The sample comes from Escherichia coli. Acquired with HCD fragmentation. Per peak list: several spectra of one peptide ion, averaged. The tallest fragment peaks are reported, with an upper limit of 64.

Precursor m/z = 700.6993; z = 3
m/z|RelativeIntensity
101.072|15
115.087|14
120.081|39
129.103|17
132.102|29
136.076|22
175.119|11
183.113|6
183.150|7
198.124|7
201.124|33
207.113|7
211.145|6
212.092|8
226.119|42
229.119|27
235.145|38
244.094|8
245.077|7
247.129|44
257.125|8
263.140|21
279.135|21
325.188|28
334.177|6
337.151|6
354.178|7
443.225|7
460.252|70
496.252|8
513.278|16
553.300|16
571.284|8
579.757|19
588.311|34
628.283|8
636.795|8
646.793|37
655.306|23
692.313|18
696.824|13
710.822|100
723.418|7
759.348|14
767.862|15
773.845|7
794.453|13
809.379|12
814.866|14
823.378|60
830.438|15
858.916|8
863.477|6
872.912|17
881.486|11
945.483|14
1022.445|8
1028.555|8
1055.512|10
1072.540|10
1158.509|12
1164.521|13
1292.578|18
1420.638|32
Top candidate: KQQQPLASFQNEIQPSTR (0.99)
Mods: none
Molecular formula: C90H146N28O30
Calculated monoisotopic mass: 2099.0760 Da
Order taken from the database: K1-Q4, P5-L6, Q10-N11, E12-I13, P15-T17
Fragment matches:
m/z 101.072: Q immonium
m/z 120.081: b2-H2O²⁺
m/z 175.119: y1
m/z 354.178: internal QQP
m/z 443.225: y4-NH3
m/z 460.252: y4
m/z 496.252: b4-NH3
m/z 513.278: b4
m/z 571.284: y5-NH3
m/z 588.311: y5
m/z 723.418: b6
m/z 794.453: b7
m/z 830.438: y7
m/z 863.477: b8-H2O
m/z 881.486: b8
m/z 1028.555: b9
m/z 1055.512: y9-NH3
m/z 1072.540: y9